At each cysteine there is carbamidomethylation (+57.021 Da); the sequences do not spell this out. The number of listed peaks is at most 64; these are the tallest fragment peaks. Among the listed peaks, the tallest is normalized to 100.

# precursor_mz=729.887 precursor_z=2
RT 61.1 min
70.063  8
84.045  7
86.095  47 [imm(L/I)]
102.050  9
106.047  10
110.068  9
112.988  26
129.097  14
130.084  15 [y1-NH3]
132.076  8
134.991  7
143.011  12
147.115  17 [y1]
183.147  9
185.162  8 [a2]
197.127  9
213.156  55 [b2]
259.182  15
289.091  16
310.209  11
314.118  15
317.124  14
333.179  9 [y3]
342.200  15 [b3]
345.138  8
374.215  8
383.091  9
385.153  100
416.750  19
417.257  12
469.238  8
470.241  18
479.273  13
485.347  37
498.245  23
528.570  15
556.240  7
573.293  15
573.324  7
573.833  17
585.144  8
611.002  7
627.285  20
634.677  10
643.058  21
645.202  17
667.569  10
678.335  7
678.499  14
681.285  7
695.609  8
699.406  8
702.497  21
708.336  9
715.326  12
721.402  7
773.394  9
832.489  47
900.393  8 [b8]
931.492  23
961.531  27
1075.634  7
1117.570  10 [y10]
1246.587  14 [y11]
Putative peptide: IVEWEGGELIGEK, probability 90%
Modifications: none | Molecular formula: C66H103N15O22 | Cleavages seen: 5 of 12 | Protein: Beta-glucosidase 42 (L484_011799, W9SBV6) | Location: 354-366 | Measured neutral mass: 1457.759 Da

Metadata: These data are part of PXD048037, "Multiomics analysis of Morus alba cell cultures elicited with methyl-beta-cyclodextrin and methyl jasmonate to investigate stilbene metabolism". Source species: Morus alba. The sample was digested using trypsin. MS/MS on 6550 iFunnel Q-TOF LC/MS, fragmentation by CID.